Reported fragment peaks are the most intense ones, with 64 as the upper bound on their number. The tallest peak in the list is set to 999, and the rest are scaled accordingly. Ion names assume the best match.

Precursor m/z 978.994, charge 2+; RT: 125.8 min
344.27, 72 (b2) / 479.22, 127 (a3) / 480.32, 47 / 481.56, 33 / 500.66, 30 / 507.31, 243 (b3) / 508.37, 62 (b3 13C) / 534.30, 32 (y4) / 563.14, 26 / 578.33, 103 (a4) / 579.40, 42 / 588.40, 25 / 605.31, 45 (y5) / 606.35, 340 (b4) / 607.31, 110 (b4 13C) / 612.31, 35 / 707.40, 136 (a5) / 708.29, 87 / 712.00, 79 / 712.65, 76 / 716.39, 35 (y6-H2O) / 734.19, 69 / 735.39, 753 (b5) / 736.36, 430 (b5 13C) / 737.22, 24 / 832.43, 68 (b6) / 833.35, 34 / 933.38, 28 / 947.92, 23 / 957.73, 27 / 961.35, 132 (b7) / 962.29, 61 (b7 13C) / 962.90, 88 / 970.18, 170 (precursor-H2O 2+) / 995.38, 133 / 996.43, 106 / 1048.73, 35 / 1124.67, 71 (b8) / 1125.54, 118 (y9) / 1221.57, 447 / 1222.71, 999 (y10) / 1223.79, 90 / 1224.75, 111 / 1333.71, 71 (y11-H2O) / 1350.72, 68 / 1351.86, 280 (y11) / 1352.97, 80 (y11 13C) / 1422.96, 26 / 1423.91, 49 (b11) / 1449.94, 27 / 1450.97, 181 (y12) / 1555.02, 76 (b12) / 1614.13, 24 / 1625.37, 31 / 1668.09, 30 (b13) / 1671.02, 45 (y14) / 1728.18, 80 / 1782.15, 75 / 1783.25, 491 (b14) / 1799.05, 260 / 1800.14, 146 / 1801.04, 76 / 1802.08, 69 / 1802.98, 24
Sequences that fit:
  [TMT6plex]-GGYVEPEYVEAMLDR [0.90]
Modified residues: a TMT 6/10/11-plex tag on the N-terminus | Chemical formula: C84[13C]4H134N19[15N]O28S | Calculated monoisotopic mass: 1955.9502 Da | Backbone bonds with an ion: 13 of 14 | Observed mass: 1955.973 Da | Order not fixed by the main ion series: V9-E10

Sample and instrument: Proteins were cut into peptides with trypsin. Tandem mass spectra were obtained on Orbitrap Fusion Lumos by means of CID fragmentation. Fragment masses are of low resolution, good to about 0.5 m/z.